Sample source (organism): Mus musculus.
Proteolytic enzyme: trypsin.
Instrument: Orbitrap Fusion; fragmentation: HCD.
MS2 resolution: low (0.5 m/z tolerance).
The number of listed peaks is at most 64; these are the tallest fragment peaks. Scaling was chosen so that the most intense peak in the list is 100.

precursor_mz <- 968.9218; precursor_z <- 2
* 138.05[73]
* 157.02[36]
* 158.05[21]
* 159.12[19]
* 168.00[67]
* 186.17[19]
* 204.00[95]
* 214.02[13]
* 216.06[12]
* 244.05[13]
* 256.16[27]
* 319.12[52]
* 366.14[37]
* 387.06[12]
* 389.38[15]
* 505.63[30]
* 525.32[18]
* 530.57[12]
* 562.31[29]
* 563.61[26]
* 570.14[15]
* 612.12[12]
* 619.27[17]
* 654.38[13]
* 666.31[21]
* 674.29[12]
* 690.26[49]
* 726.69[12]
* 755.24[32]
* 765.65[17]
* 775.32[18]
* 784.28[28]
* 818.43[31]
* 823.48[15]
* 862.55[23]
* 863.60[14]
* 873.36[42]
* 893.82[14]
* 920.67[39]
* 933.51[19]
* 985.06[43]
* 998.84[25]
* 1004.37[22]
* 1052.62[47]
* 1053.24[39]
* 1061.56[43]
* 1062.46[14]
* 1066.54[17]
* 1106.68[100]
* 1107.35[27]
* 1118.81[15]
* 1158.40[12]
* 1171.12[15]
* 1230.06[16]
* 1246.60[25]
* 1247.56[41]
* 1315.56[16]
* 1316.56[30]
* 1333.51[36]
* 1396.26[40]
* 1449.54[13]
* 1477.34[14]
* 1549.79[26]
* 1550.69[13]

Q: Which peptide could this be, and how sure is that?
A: {"SSVNTDSGQQDQQGWGSR": "firm"}

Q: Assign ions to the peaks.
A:
| m/z | ion |
|---|---|
| 319.12 | y3 +GSR |
| 562.31 | y5 +GW |
| 690.26 | y6 +Q |
| 818.43 | y7 +Q |
| 933.51 | y8 +D |
| 1061.56 | y9 +Q |
| 1246.60 | y11 +GQ |
| 1333.51 | y12 +S |
| 1549.79 | y14 +TD |
| 775.32 | y14^2+ |
| 1004.37 | b10 |
| 1247.56 | b12 +DQ |
| 1315.56 | y12-H2O |
| 256.16 | b3-H2O |
| 674.29 | b7-NH3 |
| 157.02 | b2-H2O or y1-H2O |
| 1062.46 | y9 isotope |
| 1550.69 | y14 isotope |

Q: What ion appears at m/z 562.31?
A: For m/z 562.31, the assignment is y5: the last 5 residues (GWGSR), charge 1+.

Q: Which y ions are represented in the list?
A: y3, y5, y6, y7, y8, y9, y11, y12 and y14.

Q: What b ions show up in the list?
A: b10 and b12.